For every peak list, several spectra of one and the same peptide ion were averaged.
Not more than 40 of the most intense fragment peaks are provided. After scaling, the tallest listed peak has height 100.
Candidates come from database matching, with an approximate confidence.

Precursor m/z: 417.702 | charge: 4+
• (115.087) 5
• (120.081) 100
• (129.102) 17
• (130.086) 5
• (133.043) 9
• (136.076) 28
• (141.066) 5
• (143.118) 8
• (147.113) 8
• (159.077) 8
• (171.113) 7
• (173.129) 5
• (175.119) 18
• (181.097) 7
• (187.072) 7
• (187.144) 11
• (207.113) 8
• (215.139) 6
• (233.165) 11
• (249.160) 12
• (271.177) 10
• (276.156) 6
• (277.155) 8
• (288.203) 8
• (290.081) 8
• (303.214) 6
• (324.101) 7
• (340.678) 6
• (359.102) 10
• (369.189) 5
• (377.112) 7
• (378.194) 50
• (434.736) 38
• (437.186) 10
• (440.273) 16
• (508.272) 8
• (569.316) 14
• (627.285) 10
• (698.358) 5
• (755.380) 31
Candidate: IYC(cam)ESFLGEEHRK
Confidence: near certain, 99%
Elemental formula: C73H110N20O23S
Theoretical neutral mass: 1666.7773 Da
Bond coverage: 10 of 12
Species: Escherichia coli
Order taken from the database: I1-Y2, E4-S5
What each peak is:
• (115.087) 5 [unknown]
• (120.081) 100 [Imm-F]
• (129.102) 17 [y1-H2O]
• (130.086) 5 [y1-NH3]
• (133.043) 9 [Imm-C(cam)]
• (136.076) 28 [Imm-Y]
• (141.066) 5 [unknown]
• (143.118) 8 [internal-LG-CO]
• (147.113) 8 [y1]
• (159.077) 8 [internal-GE-CO]
• (171.113) 7 [internal-LG]
• (173.129) 5 [unknown]
• (175.119) 18 [unknown]
• (181.097) 7 [unknown]
• (187.072) 7 [internal-GE]
• (187.144) 11 [unknown]
• (207.113) 8 [unknown]
• (215.139) 6 [unknown]
• (233.165) 11 [unknown]
• (249.160) 12 [a2]
• (271.177) 10 [unknown]
• (276.156) 6 [y4-H2O(2+)]
• (277.155) 8 [b2]
• (288.203) 8 [unknown]
• (290.081) 8 [internal-C(cam)E]
• (303.214) 6 [y2]
• (324.101) 7 [internal-YC(cam)]
• (340.678) 6 [y5-H2O(2+)]
• (359.102) 10 [internal-C(cam)ES-H2O]
• (369.189) 5 [y6-H2O(2+)]
• (377.112) 7 [internal-C(cam)ES]
• (378.194) 50 [y6(2+)]
• (434.736) 38 [y7(2+)]
• (437.186) 10 [b3]
• (440.273) 16 [y3]
• (508.272) 8 [y8(2+)]
• (569.316) 14 [y4]
• (627.285) 10 [unknown]
• (698.358) 5 [y5]
• (755.380) 31 [y6]

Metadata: Taxonomy: Escherichia coli. Note that fragmentation was by HCD.